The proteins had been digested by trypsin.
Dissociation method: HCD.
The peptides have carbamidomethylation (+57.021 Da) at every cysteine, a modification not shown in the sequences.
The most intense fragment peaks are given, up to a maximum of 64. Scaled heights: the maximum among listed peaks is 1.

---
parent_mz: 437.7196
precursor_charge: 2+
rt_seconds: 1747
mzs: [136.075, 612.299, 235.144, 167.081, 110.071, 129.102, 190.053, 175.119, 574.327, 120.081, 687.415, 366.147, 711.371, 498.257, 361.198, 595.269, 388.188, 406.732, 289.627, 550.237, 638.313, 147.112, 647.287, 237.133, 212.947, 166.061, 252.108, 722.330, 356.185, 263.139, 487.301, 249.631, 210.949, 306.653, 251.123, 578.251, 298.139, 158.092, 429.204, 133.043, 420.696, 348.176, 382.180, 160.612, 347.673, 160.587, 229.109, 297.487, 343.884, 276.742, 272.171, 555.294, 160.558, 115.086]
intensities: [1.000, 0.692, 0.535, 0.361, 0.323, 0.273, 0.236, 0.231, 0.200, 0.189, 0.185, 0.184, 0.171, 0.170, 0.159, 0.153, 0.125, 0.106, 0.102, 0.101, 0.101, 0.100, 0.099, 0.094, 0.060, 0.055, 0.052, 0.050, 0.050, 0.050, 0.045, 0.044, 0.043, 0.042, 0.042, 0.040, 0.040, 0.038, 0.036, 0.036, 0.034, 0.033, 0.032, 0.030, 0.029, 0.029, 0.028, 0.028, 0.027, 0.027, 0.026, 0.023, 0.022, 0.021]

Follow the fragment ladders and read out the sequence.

The precursor is at m/z 437.7196, its charge is 2+, and its neutral mass is 873.425 Da.

y series, reading in from the C-terminus, initial value water plus a proton (19.018):
y1 175.119: +156.101 = R
y2 361.198: +186.079 = W
y3 498.257: +137.059 = H
y4 612.299: +114.042 = N
y5 711.371: +99.072 = V
Remaining mass between the last y ion and MH+: 163.06 = Y

We match the spectrum to YVNHWR, calculated mass 873.425 Da.

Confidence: 0.98
Annotation: 110.071 [Imm-H]; 136.075 [Imm-Y]; 158.092 [y1-NH3]; 175.119 [y1]; 235.144 [a2]; 252.108 [internal-NH]; 263.139 [b2]; 298.139 [y4-NH3²⁺]; 306.653 [y4²⁺]; 347.673 [y5-NH3²⁺]; 356.185 [y5²⁺]; 361.198 [y2]; 429.204 [p-NH3²⁺]; 498.257 [y3]; 595.269 [y4-NH3]; 612.299 [y4]; 711.371 [y5]